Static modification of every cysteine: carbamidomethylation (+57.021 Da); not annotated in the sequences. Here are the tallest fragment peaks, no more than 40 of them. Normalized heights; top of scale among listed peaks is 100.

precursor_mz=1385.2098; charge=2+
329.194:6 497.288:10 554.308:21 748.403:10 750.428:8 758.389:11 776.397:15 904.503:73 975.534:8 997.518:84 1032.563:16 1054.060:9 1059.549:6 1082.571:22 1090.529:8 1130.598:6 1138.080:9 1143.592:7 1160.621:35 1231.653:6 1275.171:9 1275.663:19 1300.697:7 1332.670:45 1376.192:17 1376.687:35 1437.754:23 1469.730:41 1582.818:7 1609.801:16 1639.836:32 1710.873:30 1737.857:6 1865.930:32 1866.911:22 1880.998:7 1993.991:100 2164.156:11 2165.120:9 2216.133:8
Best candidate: GYSGLQGLP(ox)GLAGLHGDQGAPGPVGPAGPR (moderate, 75%)
Measured neutral mass: 2768.405 Da
Fragment assignments:
329.194 6 y3
497.288 10 y5
554.308 21 y6
748.403 10 a8
750.428 8 y8
758.389 11 b8-H2O
776.397 15 b8
904.503 73 y10
975.534 8 y11
997.518 84 y22++
1032.563 16 y12
1054.060 9 y23++
1059.549 6 b11
1082.571 22 y24++
1090.529 8 ?
1130.598 6 b12
1138.080 9 y25-NH3++
1143.592 7 y13-NH3
1160.621 35 y13
1231.653 6 y27++
1275.171 9 y28++
1275.663 19 y28++ isotope
1300.697 7 b14
1332.670 45 y15
1376.192 17 ?
1376.687 35 parent-NH3++
1437.754 23 b15
1469.730 41 y16
1582.818 7 y17
1609.801 16 b17
1639.836 32 y18
1710.873 30 y19
1737.857 6 b18
1865.930 32 b20
1866.911 22 ?
1880.998 7 ?
1993.991 100 ?
2164.156 11 ?
2165.120 9 ?
2216.133 8 b24

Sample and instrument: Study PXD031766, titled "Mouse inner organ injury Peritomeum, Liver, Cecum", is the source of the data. The sample was prepared from Mus musculus. Sample conditions: strain: C57BL/6J; genotype: wild type; material: peritoneum; site: original labeled patch; treatment: surface matrix labeling with NHS-biotin and distant injury; time: 24 hours post injury; extract: streptavidin pulldown of biotin-labeled matrix. The peptides come from proteins digested with trypsin. Fragmentation was carried out by HCD, with Q Exactive HF as the instrument.